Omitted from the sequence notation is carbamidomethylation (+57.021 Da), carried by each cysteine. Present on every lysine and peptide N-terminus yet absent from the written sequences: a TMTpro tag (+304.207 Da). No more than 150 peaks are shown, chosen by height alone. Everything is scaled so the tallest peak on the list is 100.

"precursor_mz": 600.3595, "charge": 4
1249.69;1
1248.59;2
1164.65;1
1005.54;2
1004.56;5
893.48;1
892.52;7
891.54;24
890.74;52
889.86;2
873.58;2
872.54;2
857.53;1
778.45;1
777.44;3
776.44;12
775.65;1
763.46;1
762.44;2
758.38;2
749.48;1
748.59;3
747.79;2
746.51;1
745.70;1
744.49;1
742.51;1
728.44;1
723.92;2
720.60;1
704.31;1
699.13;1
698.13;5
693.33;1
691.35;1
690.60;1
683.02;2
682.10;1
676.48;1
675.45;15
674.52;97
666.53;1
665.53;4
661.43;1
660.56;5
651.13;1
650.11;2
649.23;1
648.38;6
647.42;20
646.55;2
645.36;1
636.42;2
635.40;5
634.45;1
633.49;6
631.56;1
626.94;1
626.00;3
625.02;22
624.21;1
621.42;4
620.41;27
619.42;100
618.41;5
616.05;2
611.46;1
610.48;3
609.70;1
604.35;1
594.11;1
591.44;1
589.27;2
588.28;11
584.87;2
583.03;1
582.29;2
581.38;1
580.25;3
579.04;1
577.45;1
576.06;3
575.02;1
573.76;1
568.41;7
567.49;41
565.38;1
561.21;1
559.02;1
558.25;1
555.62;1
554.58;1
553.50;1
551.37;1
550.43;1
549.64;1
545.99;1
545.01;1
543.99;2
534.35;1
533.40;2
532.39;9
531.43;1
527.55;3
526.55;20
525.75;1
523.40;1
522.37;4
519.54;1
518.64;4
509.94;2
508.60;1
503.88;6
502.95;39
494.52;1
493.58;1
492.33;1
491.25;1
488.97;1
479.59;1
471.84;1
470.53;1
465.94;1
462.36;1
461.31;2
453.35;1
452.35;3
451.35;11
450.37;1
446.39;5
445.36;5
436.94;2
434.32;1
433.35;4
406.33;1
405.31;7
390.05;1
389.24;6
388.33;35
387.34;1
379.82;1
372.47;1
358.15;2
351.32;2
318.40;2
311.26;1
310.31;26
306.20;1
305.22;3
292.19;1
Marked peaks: 310.31 is y_3++, 433.35 is y_1-H2O, 434.32 is y_1-H2O M+1, 451.35 is y_1, 452.35 is y_1 M+1, 502.95 is b_6++, 522.37 is y_2, 523.40 is y_2 M+1, 526.55 is y_4++, 567.49 is b_7++, 619.42 is y_3, 620.41 is y_3 M+1, 625.02 is b_8++, 633.49 is y_6++, 674.52 is b_9++, 698.13 is y_7++, 762.44 is b_4, 763.46 is b_4 M+1, 890.74 is b_10++, 1004.56 is b_6, 1005.54 is b_6 M+1, 1248.59 is b_8, 1249.69 is b_8 M+1
Candidate peptides: {"WLSAEIEDVKPAK": "99%"}
Chemical formula: C92[13C]21H183N19[15N]6O30
Intensity explained: 58%
Cleavages seen: 8 of 12
Taxon: Homo sapiens
Order not fixed by the main ion series: W1-A4, E5-I6

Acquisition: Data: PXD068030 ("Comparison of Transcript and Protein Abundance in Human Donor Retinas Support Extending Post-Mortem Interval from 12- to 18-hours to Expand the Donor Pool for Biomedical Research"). Sample from Homo sapiens. The sample: material: retina (macular punch inferior to fovea); mixed in multiplex: post-mortem interval 12 h and 18 h, 7 donors; fraction: high pH fraction 33% acetonitrile. Enzymatic digestion was performed using trypsin. Fragmentation was carried out by CID, with Orbitrap Eclipse as the instrument. The fragment scans are low resolution (about ±0.5 m/z).